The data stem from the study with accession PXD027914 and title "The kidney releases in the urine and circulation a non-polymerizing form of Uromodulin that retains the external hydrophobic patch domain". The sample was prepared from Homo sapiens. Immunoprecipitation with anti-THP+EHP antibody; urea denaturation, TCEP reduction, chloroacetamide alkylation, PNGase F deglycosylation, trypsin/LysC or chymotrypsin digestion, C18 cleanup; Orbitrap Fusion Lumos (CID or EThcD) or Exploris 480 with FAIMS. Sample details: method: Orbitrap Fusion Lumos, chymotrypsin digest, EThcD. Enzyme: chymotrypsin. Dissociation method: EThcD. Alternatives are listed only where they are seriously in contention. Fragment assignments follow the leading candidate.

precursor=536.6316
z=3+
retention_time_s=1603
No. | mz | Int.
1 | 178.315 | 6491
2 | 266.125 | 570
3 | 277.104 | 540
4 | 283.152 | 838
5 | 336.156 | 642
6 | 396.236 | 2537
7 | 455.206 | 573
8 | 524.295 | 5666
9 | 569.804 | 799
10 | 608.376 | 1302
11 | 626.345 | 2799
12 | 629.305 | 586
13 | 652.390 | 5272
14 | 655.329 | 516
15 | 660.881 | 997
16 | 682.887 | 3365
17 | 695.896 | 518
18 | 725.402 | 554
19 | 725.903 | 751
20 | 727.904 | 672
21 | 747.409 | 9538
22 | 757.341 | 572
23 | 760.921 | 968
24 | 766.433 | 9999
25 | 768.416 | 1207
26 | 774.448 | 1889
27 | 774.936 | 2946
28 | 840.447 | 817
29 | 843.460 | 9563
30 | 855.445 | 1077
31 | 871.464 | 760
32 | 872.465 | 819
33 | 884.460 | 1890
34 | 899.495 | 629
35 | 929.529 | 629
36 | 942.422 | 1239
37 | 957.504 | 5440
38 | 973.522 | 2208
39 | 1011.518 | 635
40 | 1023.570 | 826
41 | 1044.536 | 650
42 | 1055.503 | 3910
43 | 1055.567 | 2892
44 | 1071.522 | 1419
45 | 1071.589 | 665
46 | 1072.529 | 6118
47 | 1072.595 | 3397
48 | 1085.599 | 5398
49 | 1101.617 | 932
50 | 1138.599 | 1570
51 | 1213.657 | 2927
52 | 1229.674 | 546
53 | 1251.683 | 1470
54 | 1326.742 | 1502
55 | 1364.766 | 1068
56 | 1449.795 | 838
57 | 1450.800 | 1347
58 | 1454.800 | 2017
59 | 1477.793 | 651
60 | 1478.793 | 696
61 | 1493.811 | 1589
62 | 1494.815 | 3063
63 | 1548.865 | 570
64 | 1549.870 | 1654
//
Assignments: y8 973.522, y9 1101.617, y10 1229.674, z7 843.460, z8 957.504, z9 1085.599, z10 1213.657, z11 1326.742, z12 1454.800, z12++ 727.904, b2 266.125, c2 283.152, c3 396.236, c4 524.295, c5 652.390, c6 766.433, c8 1023.570, c9 1138.599, c9++ 569.804, c10 1251.683, c10++ 626.345, c11 1364.766, c11++ 682.887, c12 1493.811, c12++ 747.409
Interpretation: HQIQKNKEDIIEL (firm, 99%)
PTMs: none
Molecular formula: C70H118N20O23
Bonds covered: 11 of 12
Protein match: Cubilin (CUBN, O60494)
Position in protein: 83-95
Organism: Homo sapiens
Observed mass: 1606.873 Da